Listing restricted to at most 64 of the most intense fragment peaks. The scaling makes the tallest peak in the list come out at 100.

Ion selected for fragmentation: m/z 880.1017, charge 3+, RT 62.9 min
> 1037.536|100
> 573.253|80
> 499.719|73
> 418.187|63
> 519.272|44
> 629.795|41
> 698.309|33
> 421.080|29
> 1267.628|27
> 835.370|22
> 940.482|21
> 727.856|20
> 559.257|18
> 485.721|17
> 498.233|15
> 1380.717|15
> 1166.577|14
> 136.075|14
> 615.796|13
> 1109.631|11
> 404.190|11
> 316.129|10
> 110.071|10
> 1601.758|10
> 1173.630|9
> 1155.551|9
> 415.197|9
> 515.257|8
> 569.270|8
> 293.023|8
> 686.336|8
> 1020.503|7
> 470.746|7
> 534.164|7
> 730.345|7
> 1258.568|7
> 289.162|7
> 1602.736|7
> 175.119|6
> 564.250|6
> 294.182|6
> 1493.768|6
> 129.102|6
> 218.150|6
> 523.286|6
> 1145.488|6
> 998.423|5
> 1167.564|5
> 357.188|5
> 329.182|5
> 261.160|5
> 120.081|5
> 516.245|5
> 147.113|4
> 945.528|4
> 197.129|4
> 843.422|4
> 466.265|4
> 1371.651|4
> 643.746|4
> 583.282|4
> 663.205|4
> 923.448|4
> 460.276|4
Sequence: RAEPEDHYFLLTEPPLNTPENR - very high
Modified residues: none | Calculated monoisotopic mass: 2637.2823 Da | Error: +0.4 ppm | Bond coverage: 16 of 21 | Protein: Actin-related protein 3 (ACTR3, P61158) | Location: 102-123 | Order taken from the database: R1-E3, P4-E5, N17-T18, P19-E20
Peak annotations: 110.071: H immonium; 120.081: F immonium; 136.075: Y immonium; 175.119: y1+; 261.160: int(FL); 289.162: y2+; 329.182: int(LNT); 357.188: b3+; 418.187: b7++; 470.746: y8++; 498.233: y4-NH3+; 499.719: b8++; 515.257: y4+; 519.272: y9++; 523.286: int(PPLNT); 564.250: b9-H2O++; 573.253: b9++; 583.282: b5+; 629.795: b10++; 686.336: b11++; 698.309: b6+; 727.856: b12-H2O++; 730.345: y6+; 835.370: b7+; 843.422: y7+; 923.448: y8-NH3+; 940.482: y8+; 998.423: b8+; 1020.503: y9-NH3+; 1037.536: y9+; 1145.488: b9+; 1166.577: y10+; 1267.628: y11+; 1380.717: y12+; 1601.758: b13+

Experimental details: The material is from Homo sapiens. Experimental condition: clinical group: histologically normal; time: adult; material: B cells; extract: basic reversed-phase peptide fractionation; method: basic reversed-phase fractionation, LTQ Orbitrap Elite; fraction: 09. Spectra were acquired by HCD fragmentation.